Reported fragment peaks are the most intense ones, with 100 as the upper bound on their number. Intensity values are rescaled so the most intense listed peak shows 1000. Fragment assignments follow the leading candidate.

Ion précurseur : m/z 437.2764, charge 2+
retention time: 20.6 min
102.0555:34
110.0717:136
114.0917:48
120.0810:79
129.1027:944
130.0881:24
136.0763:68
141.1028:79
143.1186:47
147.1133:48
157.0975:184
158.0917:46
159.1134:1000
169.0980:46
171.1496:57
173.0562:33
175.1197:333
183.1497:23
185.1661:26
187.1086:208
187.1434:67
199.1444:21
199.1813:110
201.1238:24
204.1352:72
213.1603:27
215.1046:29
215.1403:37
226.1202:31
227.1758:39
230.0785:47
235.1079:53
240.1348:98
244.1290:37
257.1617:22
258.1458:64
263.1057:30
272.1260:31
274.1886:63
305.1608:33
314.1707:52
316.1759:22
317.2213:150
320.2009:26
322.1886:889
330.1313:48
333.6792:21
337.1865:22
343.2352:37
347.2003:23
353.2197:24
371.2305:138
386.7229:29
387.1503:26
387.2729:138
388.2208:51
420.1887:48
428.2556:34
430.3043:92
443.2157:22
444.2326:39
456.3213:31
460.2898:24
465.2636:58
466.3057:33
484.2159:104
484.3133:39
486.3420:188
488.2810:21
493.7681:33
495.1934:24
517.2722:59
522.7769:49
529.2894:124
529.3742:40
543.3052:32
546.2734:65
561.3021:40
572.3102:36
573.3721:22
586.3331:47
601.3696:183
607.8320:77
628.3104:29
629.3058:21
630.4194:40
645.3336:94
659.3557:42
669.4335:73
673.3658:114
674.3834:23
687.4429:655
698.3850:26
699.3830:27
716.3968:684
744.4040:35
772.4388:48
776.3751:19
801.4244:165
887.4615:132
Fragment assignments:
- y1-H2O, 129.1027
- y1-NH3, 130.0881
- y1, 147.1133
- a2, 159.1134
- b2-H2O, 169.0980
- b2, 187.1086
- y2, 204.1352
- b3-H2O, 226.1202
- internal VGT-H2O, 240.1348
- b3, 244.1290
- internal VGT, 258.1458
- y3, 317.2213
- internal GTVI, 371.2305
- y4, 430.3043
- y5, 529.3742
- y6, 630.4194
- y7-H2O, 669.4335
- y7, 687.4429
ID: SVGTVILGK
How sure: confident
PTMs: none | Elemental formula: C39H72N10O12 | Calculated mass: 872.5331 Da | Share of listed intensity explained: 38% | Backbone bonds with an ion: 7 of 8 | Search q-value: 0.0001 | Protein: Elongation factor Tu, domain 2 (MMP0738, Q6LZ91) | Neutral mass: 872.538 Da | Residues whose order the peaks leave open: S1-V2
Probable co-eluting peptide: GVDDVLVR, 2+, precursor 436.75. Ions: b2 157.0975, y1 175.1197, b3 272.1260, y2 274.1886, b4 387.1503, y3 387.2729, y4 486.3420, y5 601.3696, y6 716.3968

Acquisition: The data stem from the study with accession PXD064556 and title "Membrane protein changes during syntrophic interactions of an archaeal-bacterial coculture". The study's record names Nitratidesulfovibrio vulgaris str. Hildenborough and Methanococcus maripaludis S2. Experimental condition: material: whole cells; medium: CCMA medium, anaerobic, 37 °C; time: stationary phase. The digesting enzyme was trypsin. Acquisition: HCD on Orbitrap Exploris 480.